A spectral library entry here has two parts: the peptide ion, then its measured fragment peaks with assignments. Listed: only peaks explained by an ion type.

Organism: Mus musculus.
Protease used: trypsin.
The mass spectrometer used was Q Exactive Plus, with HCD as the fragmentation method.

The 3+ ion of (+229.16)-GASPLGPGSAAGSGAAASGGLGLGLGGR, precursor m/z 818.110
155.081, 17 <int GP>
158.092, 9 <y1-NH3>
175.119, 18 <y1>
212.103, 12 <int GPG>
214.118, 10 <int AAA>
216.098, 7 <int GSA>
224.103, 31 <int PGS-H2O>
230.170, 18 <tag ion>
232.140, 8 <y2>
242.113, 11 <int PGS>
272.135, 7 <y3-NH3>
273.119, 7 <int AGSG>
289.162, 18 <y3>
299.135, 9 <int GPGS>
313.151, 8 <int PGSA>
358.228, 14 <b2>
402.246, 8 <y4>
417.266, 6 <a3>
427.248, 8 <b3-H2O>
441.209, 7 <int PGSAAG>
442.241, 6 <y5-NH3>
445.260, 46 <b3>
459.268, 24 <y5>
572.355, 11 <y6>
627.403, 20 <a5>
629.372, 33 <y7>
655.397, 80 <b5>
712.418, 100 <b6>
799.477, 19 <y9>
856.499, 37 <y10>
866.495, 8 <b8>
943.531, 42 <y11>
953.524, 15 <b9>
996.567, 8 <y12-H2O>
1014.567, 35 <y12>
1024.560, 18 <b10>
1085.604, 26 <y13>
1095.598, 14 <b11>
1156.648, 7 <y14>
1213.664, 11 <y15>
1357.718, 12 <y17>
Match probability: 99%

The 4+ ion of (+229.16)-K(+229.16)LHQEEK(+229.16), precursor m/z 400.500
101.071, 22 <imm Q>
102.055, 13 <imm E>
110.071, 71 <imm H>
230.169, 72 <tag ion>
244.157, 8 <y2-H2O 2+>
279.861, 9 <b3 3+>
294.217, 40 <b1 2+>
322.547, 13 <b4 3+>
350.758, 78 <b2 2+>
365.561, 5 <b5 3+>
372.706, 17 <y4-H2O 2+>
376.274, 65 <y1>
396.243, 34 <prec-NH3 4+>
396.494, 16 <prec-NH3 4+ isotope>
419.288, 100 <b3 2+>
483.317, 11 <b4 2+>
487.306, 20 <y2-H2O>
505.317, 47 <y2>
587.428, 6 <b1>
616.348, 8 <y3-H2O>
634.358, 24 <y3>
700.510, 6 <b2>
745.389, 8 <y4-NH3>
Match probability: 99%

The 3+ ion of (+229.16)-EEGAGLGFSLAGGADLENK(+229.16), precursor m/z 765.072
102.055, 11 <imm E>
120.081, 92 <imm F>
173.128, 12 <int SL-CO>
186.087, 11 <int GAG>
201.123, 16 <int SL>
217.097, 11 <int FS-H2O>
229.118, 7 <int DL>
230.170, 100 <tag ion>
235.107, 6 <int FS>
244.092, 9 <int EN>
274.118, 23 <int GFS-H2O>
292.129, 6 <int GFS>
301.114, 8 <int GGAD>
359.212, 11 <b1>
376.275, 56 <y1>
488.253, 7 <b2>
490.318, 41 <y2>
545.274, 6 <b3>
588.317, 7 <a4>
602.333, 11 <y3-NH3>
616.313, 14 <b4>
619.360, 30 <y3>
673.333, 43 <b5>
732.443, 18 <y4>
758.422, 8 <a6>
786.417, 34 <b6>
843.439, 46 <b7>
847.471, 14 <y5>
975.530, 6 <y7>
990.507, 11 <b8>
1032.550, 19 <y8>
1059.527, 22 <b9-H2O>
1077.539, 13 <b9>
1103.587, 9 <y9>
Match probability: 99%

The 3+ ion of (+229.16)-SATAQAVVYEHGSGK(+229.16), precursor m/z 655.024
101.070, 5 <imm Q>
110.071, 71 <imm H>
136.075, 40 <imm Y>
195.087, 13 <int HG>
200.102, 5 <int AQ>
230.169, 58 <tag ion>
235.143, 6 <int VY-CO>
249.097, 7 <int EH-H2O>
263.138, 4 <int VY>
267.108, 8 <int EH>
280.664, 7 <y4-NH3 2+>
289.178, 9 <y4 2+>
293.112, 4 <int YE>
317.201, 8 <b1>
348.702, 10 <y5-H2O 2+>
357.707, 42 <y5 2+>
376.274, 19 <y1>
388.238, 8 <b2>
433.295, 21 <y2>
489.285, 18 <b3>
503.760, 5 <y7 2+>
520.328, 28 <y3>
559.339, 5 <y4-H2O>
560.323, 22 <b4>
577.349, 100 <y4>
688.380, 45 <b5>
714.407, 34 <y5>
731.421, 6 <a6>
759.417, 72 <b6>
825.439, 5 <y6-H2O>
830.493, 4 <a7>
843.448, 13 <y6>
858.484, 42 <b7>
957.553, 22 <b8>
1006.509, 12 <y7>
1105.580, 5 <y8>
1106.581, 5 <y8 isotope>
1120.614, 4 <b9>
1249.660, 5 <b10>
Match probability: 99%